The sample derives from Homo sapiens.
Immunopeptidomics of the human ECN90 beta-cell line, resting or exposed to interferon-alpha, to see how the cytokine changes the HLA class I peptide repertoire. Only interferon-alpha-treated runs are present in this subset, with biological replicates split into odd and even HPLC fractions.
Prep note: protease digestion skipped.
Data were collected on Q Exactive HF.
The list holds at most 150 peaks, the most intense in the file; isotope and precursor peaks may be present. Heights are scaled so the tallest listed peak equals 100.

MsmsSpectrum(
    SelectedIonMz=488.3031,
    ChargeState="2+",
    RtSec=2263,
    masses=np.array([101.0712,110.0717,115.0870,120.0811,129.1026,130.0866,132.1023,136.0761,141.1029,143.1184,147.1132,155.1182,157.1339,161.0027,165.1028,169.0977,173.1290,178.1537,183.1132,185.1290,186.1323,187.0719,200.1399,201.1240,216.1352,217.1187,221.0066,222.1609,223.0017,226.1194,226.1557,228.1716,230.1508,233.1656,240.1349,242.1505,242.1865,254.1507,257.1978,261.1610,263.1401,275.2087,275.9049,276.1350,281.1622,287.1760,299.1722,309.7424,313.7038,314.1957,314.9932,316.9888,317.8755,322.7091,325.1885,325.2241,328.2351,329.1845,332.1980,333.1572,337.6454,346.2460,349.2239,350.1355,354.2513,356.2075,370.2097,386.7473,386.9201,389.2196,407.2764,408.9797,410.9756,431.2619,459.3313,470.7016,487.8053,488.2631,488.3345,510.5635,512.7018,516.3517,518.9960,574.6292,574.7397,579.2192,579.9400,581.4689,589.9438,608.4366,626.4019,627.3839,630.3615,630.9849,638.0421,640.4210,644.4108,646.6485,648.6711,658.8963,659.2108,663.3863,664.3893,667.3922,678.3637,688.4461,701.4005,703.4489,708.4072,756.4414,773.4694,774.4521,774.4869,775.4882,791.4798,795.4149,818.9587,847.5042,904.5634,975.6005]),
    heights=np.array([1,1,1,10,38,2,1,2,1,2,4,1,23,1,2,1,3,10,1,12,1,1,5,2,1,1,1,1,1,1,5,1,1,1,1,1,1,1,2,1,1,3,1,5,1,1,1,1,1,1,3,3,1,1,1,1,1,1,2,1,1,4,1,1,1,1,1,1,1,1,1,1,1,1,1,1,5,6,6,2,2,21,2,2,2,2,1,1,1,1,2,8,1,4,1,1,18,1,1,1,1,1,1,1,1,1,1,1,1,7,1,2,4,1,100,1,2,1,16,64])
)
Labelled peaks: 147.1132 y1; 275.2087 y2; 346.2460 y3; 459.3313 y4; 516.3517 y5; 644.4108 y6; 322.7091 y6++; 791.4798 y7; 904.5634 y8; 185.1290 b2; 332.1980 b3; 630.3615 b6; 701.4005 b7; 129.1026 y1-H2O; 130.0866 y1-NH3; 257.1978 y2-H2O; 328.2351 y3-H2O; 627.3839 y6-NH3; 314.1957 y6-NH3++; 774.4521 y7-NH3; 157.1339 a2; 975.6005 prec; 200.1399 int. AK; 233.1656 int. LF-CO; 242.1505 int. GIA; 261.1610 int. LF; 276.1350 int. FQ; 299.1722 int. QGI; 333.1572 int. FQG; 370.2097 int. QGIA; 389.2196 int. LFQ; 101.0712 immonium Q; 120.0811 immonium F; 186.1323 b2 13C
Possible peptides:
* ALFQGIAKK	0.99
Monoisotopic mass: 974.5913 Da; Error: +0.4 ppm; Intensity explained: 73%; Cleavages seen: 8 of 8; Protein match: Peptidylprolyl isomerase domain and WD repeat-containing protein 1 (PPWD1, Q96BP3); Protein positions: 404-412; Species: Homo sapiens; Neutral mass: 974.592 Da